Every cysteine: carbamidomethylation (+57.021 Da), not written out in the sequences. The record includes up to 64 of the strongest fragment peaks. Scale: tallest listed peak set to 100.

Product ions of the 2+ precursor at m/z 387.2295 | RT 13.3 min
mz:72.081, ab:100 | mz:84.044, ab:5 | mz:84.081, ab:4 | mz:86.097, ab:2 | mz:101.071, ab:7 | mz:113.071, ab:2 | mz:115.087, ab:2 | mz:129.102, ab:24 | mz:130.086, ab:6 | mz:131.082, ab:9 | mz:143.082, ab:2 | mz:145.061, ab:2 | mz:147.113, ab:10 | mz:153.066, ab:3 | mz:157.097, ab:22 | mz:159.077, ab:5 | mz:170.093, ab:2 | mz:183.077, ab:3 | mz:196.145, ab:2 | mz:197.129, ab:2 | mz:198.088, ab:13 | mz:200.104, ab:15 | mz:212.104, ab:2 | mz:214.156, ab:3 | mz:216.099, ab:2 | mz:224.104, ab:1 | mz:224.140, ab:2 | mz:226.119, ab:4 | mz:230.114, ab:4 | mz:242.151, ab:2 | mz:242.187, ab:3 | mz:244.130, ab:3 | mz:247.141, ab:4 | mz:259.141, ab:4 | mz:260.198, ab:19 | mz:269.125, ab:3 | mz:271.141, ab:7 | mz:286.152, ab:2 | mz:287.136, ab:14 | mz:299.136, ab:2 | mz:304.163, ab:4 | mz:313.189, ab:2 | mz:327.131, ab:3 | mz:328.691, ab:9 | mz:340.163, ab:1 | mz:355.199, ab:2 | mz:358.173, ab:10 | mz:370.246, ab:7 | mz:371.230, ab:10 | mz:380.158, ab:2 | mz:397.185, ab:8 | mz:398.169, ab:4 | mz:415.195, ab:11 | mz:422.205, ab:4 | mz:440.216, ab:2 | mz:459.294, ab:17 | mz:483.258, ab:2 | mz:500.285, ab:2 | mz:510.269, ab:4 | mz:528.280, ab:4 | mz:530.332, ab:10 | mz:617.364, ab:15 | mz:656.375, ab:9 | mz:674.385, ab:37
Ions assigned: 72.081 is immonium V, 674.385 is y7, 129.102 is a2, 157.097 is b2, 260.198 is y2, 459.294 is y4, 200.104 is internal AQ, 617.364 is y6, 287.136 is internal GSAA, 198.088 is internal GSA-H2O, 147.113 is y1, 371.230 is y3-NH3, 358.173 is internal SAAQ, 530.332 is y5, 328.691 is y7-H2O^2, 131.082 is internal SA-CO, 656.375 is y7-H2O, 271.141 is internal AAQ, 370.246 is y3-H2O, 101.071 is immonium Q, 130.086 is y1-NH3, 159.077 is internal SA, 84.044 is immonium Q-NH3, 230.114 is internal SAA, 84.081 is immonium K-NH3, 226.119 is b3-H2O, 214.156 is internal QL-CO, 244.130 is b3, 242.187 is y2-H2O, 143.082 is internal AA, 86.097 is immonium L/I, 242.151 is internal QL, 216.099 is internal GSA, 313.189 is internal AQL, 145.061 is internal GS, 115.087 is internal AA-CO, 212.104 is internal SAA-H2O
Hits:
#1 VGSAAQLK, 0.50
#2 VGSAAQIK, 0.50
These differ only by I and L, which have the same mass.
Observed mass: 772.444 Da

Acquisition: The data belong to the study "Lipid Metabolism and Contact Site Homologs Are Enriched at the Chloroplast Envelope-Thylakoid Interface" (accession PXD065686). Species of origin: Lathyrus oleraceus. Recorded for this sample: material: chloroplast membrane fraction; extract: sucrose gradient membrane fraction, in-gel tryptic digest. Proteins were digested with trypsin. Instrument used: Orbitrap Eclipse.